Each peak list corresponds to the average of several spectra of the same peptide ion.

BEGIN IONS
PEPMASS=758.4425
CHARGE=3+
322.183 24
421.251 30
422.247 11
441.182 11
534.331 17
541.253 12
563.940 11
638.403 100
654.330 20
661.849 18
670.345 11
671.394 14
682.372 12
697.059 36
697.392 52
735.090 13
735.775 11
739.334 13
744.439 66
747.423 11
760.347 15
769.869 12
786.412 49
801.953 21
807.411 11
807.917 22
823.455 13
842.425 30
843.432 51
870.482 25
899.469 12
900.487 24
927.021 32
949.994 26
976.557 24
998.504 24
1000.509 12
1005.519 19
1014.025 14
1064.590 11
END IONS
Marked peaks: 322.183 -> b(3); 421.251 -> b(4); 422.247 -> internal-PARP; 534.331 -> b(5); 638.403 -> y(12)++; 661.849 -> b(12)++; 671.394 -> b(6); 697.059 -> y(19)+++; 697.392 -> y(19)+++ 13C; 744.439 -> y(14)++; 786.412 -> b(7); 801.953 -> y(15)++; 823.455 -> b(15)++; 870.482 -> y(16)++; 927.021 -> y(17)++; 976.557 -> y(18)++; 998.504 -> b(9)
Sequence: AIHVLHDPDPARPLLPLTVAK (confidence 90%)
Elemental formula: C105H173N29O27; Theoretical neutral mass: 2272.3056 Da; Share of listed intensity explained: 59%; Bond coverage: 9 of 20; Order not shown by the fragments: A1-I2, P8-D9, P10-R12, P13-L15, P16-K21

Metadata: The sample material stems from Zea mays. Peptide fragmentation: CID.